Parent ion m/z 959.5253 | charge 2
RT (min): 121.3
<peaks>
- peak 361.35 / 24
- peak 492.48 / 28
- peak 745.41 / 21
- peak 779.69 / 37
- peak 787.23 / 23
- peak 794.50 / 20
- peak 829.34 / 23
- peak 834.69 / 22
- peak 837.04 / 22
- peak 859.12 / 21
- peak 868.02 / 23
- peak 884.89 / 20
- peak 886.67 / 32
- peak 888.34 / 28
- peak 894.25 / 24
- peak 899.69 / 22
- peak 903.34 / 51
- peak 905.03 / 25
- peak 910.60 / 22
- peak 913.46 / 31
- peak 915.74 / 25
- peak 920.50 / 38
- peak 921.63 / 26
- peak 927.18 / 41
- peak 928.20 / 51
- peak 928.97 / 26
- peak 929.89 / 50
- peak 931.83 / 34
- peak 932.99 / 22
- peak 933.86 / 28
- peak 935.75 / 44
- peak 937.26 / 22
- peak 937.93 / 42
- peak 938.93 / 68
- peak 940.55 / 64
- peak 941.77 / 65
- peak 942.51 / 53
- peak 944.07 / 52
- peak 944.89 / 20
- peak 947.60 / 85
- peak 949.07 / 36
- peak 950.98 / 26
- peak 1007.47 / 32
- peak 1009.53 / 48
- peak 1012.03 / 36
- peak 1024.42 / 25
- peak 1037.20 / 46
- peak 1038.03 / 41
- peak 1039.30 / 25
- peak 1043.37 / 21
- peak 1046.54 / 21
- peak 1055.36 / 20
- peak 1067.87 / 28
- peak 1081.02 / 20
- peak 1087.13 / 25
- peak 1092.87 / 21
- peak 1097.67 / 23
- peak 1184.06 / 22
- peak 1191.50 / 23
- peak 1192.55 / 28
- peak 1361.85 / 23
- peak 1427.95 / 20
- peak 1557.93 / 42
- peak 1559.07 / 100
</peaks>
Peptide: (+229.16)-MPK(+42.01)VQQTVQDLFGR (0.90)
Precursor mass error: +0.8 ppm
Intensity explained: 11%
Cleavages seen: 5 of 13
Observed mass: 1917.036 Da
Explained peaks:
361.35,b1
492.48,y4
779.69,y13 2+
834.69,y7
935.75,y8
1046.54,y9-NH3
1191.50,y10
1557.93,y13

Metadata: Source organism: Homo sapiens. Sample conditions: material: cells; health: high grade serous ovarian cancer; extract: acetyl-lysine peptide enrichment (acetylome); multiplexed conditions: cell line pairs (platinum-sensitive and resistant), carboplatin 8 h, 24 h or vehicle, plus bridge channel. Proteolysis: trypsin. Mass spectrometer: Orbitrap Fusion. Fragmentation method: CID. Fragment m/z values are accurate only to about 0.5.